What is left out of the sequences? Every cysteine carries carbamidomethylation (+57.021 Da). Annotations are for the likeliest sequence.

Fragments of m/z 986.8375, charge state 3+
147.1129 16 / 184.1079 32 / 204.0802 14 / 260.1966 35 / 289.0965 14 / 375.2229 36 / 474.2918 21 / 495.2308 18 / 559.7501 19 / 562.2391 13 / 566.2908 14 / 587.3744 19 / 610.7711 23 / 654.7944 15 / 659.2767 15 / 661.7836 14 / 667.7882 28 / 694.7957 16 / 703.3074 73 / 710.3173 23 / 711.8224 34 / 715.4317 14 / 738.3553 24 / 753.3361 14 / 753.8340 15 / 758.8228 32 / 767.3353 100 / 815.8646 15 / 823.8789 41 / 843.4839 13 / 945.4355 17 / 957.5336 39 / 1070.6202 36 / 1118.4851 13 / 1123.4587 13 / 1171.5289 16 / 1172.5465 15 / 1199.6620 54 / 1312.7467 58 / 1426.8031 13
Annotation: 147.1129 = y1 | 184.1079 = a2 | 260.1966 = y2 | 375.2229 = y3 | 474.2918 = y4 | 495.2308 = b10^2 | 559.7501 = b11^2 | 587.3744 = y5 | 659.2767 = b13-NH3^2 | 667.7882 = b13^2 | 694.7957 = b14-NH3^2 | 703.3074 = b14^2 | 715.4317 = y6 | 738.3553 = b7 | 758.8228 = b15-NH3^2 | 767.3353 = b15^2 | 823.8789 = b16^2 | 843.4839 = y7 | 957.5336 = y8 | 1070.6202 = y9 | 1118.4851 = b11 | 1199.6620 = y10 | 1312.7467 = y11
Interpretation: NPPSARN[Deamidated]GGHETDAQILELNQQLVDLK - 0.85; or N[Deamidated]PPSARNGGHETDAQILELNQQLVDLK - 0.15
Formula: C125H204N38O45
Backbone bonds with an ion: 17 of 26
Protein: Microtubule-associated protein RP/EB family member 3 (MAPRE3, Q9UPY8)
Organism: Homo sapiens
Neutral mass: 2957.491 Da

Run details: Organism of origin: Homo sapiens. Conditions of this sample: clinical group: histologically normal; time: adult; material: spinal cord; extract: basic reversed-phase peptide fractionation; method: basic reversed-phase fractionation, LTQ Orbitrap Elite; fraction: 08. The protein sample was treated with trypsin for digestion. Fragmentation by HCD.